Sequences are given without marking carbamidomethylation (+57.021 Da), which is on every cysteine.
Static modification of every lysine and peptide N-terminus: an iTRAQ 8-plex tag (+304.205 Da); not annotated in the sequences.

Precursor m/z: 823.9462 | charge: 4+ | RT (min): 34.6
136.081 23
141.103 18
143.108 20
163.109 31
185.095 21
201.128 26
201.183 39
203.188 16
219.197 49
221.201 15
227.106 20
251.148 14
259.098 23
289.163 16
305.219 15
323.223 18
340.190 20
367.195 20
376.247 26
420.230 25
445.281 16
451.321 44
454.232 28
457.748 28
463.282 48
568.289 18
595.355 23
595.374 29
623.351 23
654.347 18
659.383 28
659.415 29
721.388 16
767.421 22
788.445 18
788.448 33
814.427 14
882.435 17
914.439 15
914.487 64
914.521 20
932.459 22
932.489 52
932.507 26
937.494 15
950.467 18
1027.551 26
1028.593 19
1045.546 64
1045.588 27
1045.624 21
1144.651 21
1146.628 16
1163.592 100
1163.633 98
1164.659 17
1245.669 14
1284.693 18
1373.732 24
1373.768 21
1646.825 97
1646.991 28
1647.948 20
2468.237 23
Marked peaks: y1 451.321 | y3 595.374 | y5 767.421 | y9 1163.633 | b1 376.247 | b2 463.282 | b4 659.415 | b5 788.445 | b7 932.507 | b8 1045.588 | b9 1144.651 | b12 1373.768 | y10-NH3 1245.669 | b7-H2O 914.487 | b11-H2O 1284.693 | internal PEI 340.190 | internal PEIGG 454.232
Proposed sequence: ASPVEGSLVTGAPSSLSVSVPEIGGDGSK
ID confidence: fairly high
Other possibilities: none found
Modifications: only the fixed ones | Intensity explained: 31% | Precursor neutral mass: 3291.756 Da | Residues the ladder does not order: P3-V4, G6-S7, T10-A12, P13-V20, P21-G24, G25-D26, G27-S28

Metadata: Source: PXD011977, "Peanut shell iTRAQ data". Species sampled: Arachis hypogaea. Conditions of this sample: run type: fraction series; material: shell; extract: high-pH reversed-phase peptide fraction; itraq channels: mixed treatment conditions. The digesting enzyme was trypsin. The peptides were measured on TripleTOF 5600.